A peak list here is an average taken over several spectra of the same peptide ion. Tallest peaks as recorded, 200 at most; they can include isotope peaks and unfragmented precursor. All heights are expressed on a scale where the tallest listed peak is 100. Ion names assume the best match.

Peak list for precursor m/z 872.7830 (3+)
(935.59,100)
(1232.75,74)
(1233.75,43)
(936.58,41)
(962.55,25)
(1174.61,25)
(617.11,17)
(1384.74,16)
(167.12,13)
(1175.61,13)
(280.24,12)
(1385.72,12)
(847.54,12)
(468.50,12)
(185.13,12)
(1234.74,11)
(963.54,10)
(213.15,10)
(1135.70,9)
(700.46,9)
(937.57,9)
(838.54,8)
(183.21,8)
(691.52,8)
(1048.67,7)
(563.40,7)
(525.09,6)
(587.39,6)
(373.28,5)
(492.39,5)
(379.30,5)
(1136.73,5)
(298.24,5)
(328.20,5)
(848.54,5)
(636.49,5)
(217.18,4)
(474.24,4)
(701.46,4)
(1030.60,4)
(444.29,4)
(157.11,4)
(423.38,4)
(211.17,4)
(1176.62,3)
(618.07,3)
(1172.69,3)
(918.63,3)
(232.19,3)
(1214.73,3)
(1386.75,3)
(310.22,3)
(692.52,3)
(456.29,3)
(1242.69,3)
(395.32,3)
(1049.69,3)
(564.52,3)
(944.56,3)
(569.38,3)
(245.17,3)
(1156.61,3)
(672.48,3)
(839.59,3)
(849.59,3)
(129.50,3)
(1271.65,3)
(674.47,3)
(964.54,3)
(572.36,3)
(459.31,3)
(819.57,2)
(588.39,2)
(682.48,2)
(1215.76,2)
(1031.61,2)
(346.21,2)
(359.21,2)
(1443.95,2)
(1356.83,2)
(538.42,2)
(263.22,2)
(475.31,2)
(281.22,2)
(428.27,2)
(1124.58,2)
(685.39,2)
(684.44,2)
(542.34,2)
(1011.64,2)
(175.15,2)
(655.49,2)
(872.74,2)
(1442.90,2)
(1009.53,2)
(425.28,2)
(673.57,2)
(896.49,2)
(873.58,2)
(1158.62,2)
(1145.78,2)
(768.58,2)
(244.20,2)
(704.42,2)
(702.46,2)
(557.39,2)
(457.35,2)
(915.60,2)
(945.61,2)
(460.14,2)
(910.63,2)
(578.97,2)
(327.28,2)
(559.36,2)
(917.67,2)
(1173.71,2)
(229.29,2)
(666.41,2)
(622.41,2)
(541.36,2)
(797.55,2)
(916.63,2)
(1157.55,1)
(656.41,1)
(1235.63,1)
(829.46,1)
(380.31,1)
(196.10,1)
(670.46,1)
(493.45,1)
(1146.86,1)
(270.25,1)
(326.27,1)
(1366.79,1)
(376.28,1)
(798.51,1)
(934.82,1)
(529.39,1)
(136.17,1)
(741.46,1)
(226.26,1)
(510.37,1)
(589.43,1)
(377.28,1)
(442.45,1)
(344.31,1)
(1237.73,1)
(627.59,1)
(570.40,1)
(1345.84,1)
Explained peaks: 175.15 y1, 232.19 y2, 359.21 b3, 379.30 y3, 380.31 y3 iso1, 456.29 b4-H2O, 468.50 y8++, 474.24 b4, 492.39 y4, 493.45 y4 iso1, 563.40 y5, 564.52 y5 iso1, 569.38 b5-H2O, 570.40 b5-H2O iso1, 587.39 b5, 588.39 b5 iso1, 617.11 y11++, 636.49 b11++, 672.48 a6, 674.47 y6-NH3, 682.48 b6-H2O, 691.52 y6, 692.52 y6 iso1, 700.46 b6, 701.46 b6 iso1, 838.54 y7, 839.59 y7 iso1, 847.54 b7, 848.54 b7 iso1, 935.59 y8, 936.58 y8 iso1, 944.56 b8-H2O, 945.61 b8-H2O iso1, 962.55 b8, 1048.67 y9, 1049.69 y9 iso1, 1135.70 y10, 1136.73 y10 iso1, 1156.61 b10-H2O, 1157.55 b10-H2O iso1, 1174.61 b10, 1175.61 b10 iso1, 1214.73 y11-H2O, 1232.75 y11, 1233.75 y11 iso1, 1271.65 b11, 1384.74 b12, 1385.72 b12 iso1
Best hit: KDDDLLFDPDPLPSLPFQALFGR
Conf.: near certain, 99%
Modified residues: none
Matched intensity: 65%
Backbone bonds with an ion: 19 of 22

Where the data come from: The sample under study is from Zea mays. Fragmented using HCD. Fragment m/z values are accurate only to about 0.5.